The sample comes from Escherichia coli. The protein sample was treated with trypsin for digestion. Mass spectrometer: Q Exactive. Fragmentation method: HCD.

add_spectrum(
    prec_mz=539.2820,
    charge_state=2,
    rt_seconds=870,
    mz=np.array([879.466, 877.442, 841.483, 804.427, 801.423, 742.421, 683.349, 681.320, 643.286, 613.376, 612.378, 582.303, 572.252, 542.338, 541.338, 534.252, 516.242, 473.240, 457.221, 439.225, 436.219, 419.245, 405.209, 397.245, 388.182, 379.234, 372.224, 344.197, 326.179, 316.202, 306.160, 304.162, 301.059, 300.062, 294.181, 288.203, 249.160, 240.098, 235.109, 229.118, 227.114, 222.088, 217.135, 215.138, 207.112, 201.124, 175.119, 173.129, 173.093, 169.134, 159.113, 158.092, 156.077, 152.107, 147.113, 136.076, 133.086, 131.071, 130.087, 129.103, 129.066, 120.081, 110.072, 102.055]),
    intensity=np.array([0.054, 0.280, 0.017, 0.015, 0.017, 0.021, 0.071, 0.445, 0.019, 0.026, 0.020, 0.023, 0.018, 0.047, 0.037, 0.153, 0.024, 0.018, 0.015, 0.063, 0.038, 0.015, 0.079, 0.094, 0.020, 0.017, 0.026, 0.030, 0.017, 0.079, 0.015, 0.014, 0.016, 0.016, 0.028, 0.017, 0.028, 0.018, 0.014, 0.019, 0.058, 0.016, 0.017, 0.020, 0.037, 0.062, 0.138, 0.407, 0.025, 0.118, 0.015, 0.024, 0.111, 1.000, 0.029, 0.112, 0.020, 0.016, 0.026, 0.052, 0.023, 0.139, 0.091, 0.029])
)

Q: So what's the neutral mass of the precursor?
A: Neutral mass: 1076.549 Da; formula: (m/z − 1.00728) × 2.

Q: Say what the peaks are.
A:
m/z 175.119: y1 +R
m/z 304.162: y2 +E
m/z 405.209: y3 +T
m/z 534.252: y4 +E
m/z 681.320: y5 +F
m/z 877.442: y6 +K(cr)
m/z 439.225: y6^2
m/z 201.124: b2 +SL
m/z 397.245: b3 +K(cr)
m/z 158.092: y1-NH3
m/z 388.182: y3-NH3
m/z 516.242: y4-H2O
m/z 379.234: b3-H2O
m/z 173.129: a2
m/z 316.202: internal K(cr)F-CO
m/z 344.197: internal K(cr)F
m/z 473.240: internal K(cr)FE
m/z 102.055: E immonium
m/z 120.081: F immonium

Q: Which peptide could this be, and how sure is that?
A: SLK(cr)FETER 0.99

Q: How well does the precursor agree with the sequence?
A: Compared with the calculated m/z (539.2824), the error amounts to -0.7 ppm.

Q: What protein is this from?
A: UDP-galactopyranose mutase (glf, P37747), residues 248 to 255.

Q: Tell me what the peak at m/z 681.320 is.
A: What appears at m/z 681.320 is y5, namely the last 5 residues (FETER), charge 1+.

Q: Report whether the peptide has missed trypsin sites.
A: No site was missed.